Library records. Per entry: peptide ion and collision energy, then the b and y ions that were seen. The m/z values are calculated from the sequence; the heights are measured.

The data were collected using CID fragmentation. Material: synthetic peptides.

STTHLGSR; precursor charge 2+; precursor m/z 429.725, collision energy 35
175.12, 92 y1
189.09, 79 b2
214.10, 8 b4(2+)
262.15, 59 y2
270.64, 3 b5(2+)
285.16, 509 y5(2+)
290.13, 7 b3
299.15, 10 b6(2+)
319.17, 706 y3
335.69, 1000 y6(2+)
386.21, 218 y7(2+)
432.26, 58 y4
540.28, 358 b5
569.32, 445 y5
597.30, 31 b6
670.36, 419 y6
684.33, 31 b7
771.41, 7 y7

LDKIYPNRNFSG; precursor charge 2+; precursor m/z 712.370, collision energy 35
229.12, 6 b2
310.14, 6 y3
357.21, 110 b3
396.19, 2 y7(2+)
424.18, 13 y4
470.30, 456 b4
477.73, 10 y8(2+)
500.78, 7 b8(2+)
557.80, 18 b9(2+)
580.28, 41 y5
598.31, 546 y10(2+)
631.34, 206 b10(2+)
633.36, 432 b5
655.83, 66 y11(2+)
674.85, 166 b11(2+)
694.33, 118 y6
730.41, 10 b6
791.38, 1000 y7
844.46, 7 b7
954.44, 944 y8
1000.56, 30 b8
1067.53, 242 y9
1114.60, 11 b9
1195.62, 8 y10
1261.67, 2 b10
1310.65, 2 y11

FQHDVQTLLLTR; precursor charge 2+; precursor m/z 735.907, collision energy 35
276.13, 55 b2
276.17, 55 y2
378.18, 24 b6(2+)
389.25, 54 y3
413.19, 52 b3
472.30, 5 y8(2+)
485.24, 5 b8(2+)
502.33, 75 y4
528.22, 67 b4
541.79, 3 b9(2+)
598.33, 1000 b10(2+)
598.34, 1000 y10(2+)
615.42, 40 y5
627.29, 101 b5
662.37, 21 y11(2+)
716.47, 113 y6
755.35, 35 b6
844.53, 252 y7
856.39, 17 b7
943.59, 210 y8
969.48, 49 b8
1058.62, 314 y9
1082.56, 67 b9
1195.65, 325 b10
1195.68, 325 y10
1296.69, 30 b11
1323.74, 16 y11

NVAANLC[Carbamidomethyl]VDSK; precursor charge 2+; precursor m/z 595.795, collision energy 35
214.12, 181 b2
234.14, 41 y2
285.16, 109 b3
349.17, 107 y3
356.19, 64 b4
361.18, 1 y6(2+)
418.20, 3 y7(2+)
448.24, 53 y4
470.24, 33 b5
489.24, 51 y9(2+)
538.77, 43 y10(2+)
583.32, 84 b6
608.27, 198 y5
721.35, 82 y6
743.35, 21 b7
835.40, 238 y7
842.42, 61 b8
906.43, 301 y8
957.45, 60 b9
977.47, 1000 y9
1044.48, 23 b10
1076.54, 2 y10

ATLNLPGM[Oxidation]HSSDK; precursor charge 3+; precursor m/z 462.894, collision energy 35
147.11, 18 y1
173.09, 128 b2
175.09, 3 y3(2+)
262.14, 1 y2
286.18, 11 b3
287.14, 4 y5(2+)
349.17, 16 y3
389.16, 20 y7(2+)
400.22, 92 b4
437.69, 488 y8(2+)
476.24, 33 b9(2+)
494.23, 195 y9(2+)
513.30, 56 b5
519.76, 3 b10(2+)
551.25, 465 y10(2+)
563.27, 27 b11(2+)
573.26, 23 y5
607.80, 1000 y11(2+)
610.36, 9 b6
620.78, 34 b12(2+)
658.32, 91 y12(2+)
667.38, 2 b7
720.30, 1 y6
777.32, 9 y7
814.41, 2 b8
874.37, 38 y8
987.46, 2 y9

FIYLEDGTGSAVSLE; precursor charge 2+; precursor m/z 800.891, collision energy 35
261.14, 60 y2
261.16, 60 b2
348.18, 131 y3
424.22, 64 b3
447.24, 68 y4
518.28, 64 y5
537.31, 98 b4
605.31, 55 y6
662.34, 186 y7
666.35, 1000 b5
763.38, 134 y8
781.38, 168 b6
820.40, 86 y9
838.40, 56 b7
935.43, 269 y10
939.45, 158 b8
996.47, 26 b9
1064.47, 129 y11
1083.50, 76 b10
1154.54, 137 b11
1177.56, 77 y12
1253.60, 491 b12
1340.62, 131 y13
1340.64, 131 b13
1453.71, 122 y14
1453.72, 122 b14

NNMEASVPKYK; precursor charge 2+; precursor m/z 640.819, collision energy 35
229.09, 185 b2
310.18, 87 y2
360.13, 217 b3
361.22, 34 y6(2+)
438.27, 35 y3
461.26, 31 y8(2+)
486.23, 15 b9(2+)
489.18, 125 b4
526.78, 122 y9(2+)
535.32, 1000 y4
560.21, 86 b5
567.77, 22 b10(2+)
583.80, 177 y10(2+)
634.39, 94 y5
647.25, 14 b6
721.42, 373 y6
746.31, 66 b7
792.46, 591 y7
843.37, 6 b8
921.50, 590 y8
971.46, 20 b9
1052.54, 333 y9
1134.52, 79 b10
1166.59, 3 y10

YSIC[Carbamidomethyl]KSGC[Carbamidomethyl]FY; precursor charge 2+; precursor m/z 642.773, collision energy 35
182.08, 14 y1
251.10, 40 b2
326.66, 20 b5(2+)
329.15, 85 y2
364.19, 17 b3
370.18, 8 b6(2+)
381.17, 33 y6(2+)
461.18, 208 y7(2+)
478.70, 186 b8(2+)
489.18, 11 y3
517.73, 100 y8(2+)
524.22, 41 b4
546.20, 21 y4
552.24, 1000 b9(2+)
561.24, 382 y9(2+)
652.31, 20 b5
739.34, 19 b6
761.33, 25 y6
796.37, 16 b7
921.36, 81 y7
956.40, 30 b8
1034.44, 40 y8
1103.46, 48 b9
1121.48, 10 y9